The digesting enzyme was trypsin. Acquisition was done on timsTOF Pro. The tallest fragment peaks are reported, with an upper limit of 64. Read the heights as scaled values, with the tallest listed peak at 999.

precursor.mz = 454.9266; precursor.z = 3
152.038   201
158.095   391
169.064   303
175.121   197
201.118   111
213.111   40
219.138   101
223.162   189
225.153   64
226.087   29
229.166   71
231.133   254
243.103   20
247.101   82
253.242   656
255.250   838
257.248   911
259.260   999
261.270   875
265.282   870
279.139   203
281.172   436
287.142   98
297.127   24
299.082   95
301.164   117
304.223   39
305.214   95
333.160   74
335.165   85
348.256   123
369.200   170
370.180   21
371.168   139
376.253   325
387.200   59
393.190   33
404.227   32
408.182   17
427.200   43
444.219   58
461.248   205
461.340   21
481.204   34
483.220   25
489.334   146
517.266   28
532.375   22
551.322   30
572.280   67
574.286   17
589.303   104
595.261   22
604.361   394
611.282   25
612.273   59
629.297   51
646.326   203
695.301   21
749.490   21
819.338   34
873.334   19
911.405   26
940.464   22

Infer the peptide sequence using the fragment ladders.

Converting the precursor at m/z 454.9266 (3+) to neutral mass gives 1361.758 Da.

The y ions, taken from the C-terminus, build up from water plus a proton (19.018):
y1 175.121: +156.103 = R
y3 404.227: +229.106 = possibly Q + T (order not shown)
y4 461.248: +57.021 = G
y5 589.303: +128.055 = Q
y6 646.326: +57.023 = G
From the last y ion to the intact peptide (MH+): 716.44 = a gap, left open

b ions, from the N-terminus, starting at a proton (1.007):
b1 376.253: +375.246 = A with the terminal +304.21
b2 489.334: +113.081 = L/I
b3 604.361: +115.027 = D

Joining the ladders at b 604.361 and y 646.326: 113.09 = L/I

Sequence with mass gaps: (tmtpro)-ALDLGQG[229.106 Da]R. I and L are not distinguished.

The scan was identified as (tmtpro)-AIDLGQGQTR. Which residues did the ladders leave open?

229.106: QT, 229.106 by calculation
Peptide mass: 1361.759 Da (calculated).

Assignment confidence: 0.99
Matched peaks: b3 = 604.361, y1-17 = 158.095, b1 = 376.253, y4 = 461.248, y6 = 646.326, y1 = 175.121, b2 = 489.334, internal GQGQ = 371.168, a1 = 348.256, y5 = 589.303, intact tag = 305.214, y5-17 = 572.280, y3-17 = 387.200, y4-17 = 444.219, y6-17 = 629.297, y3 = 404.227, a2 = 461.340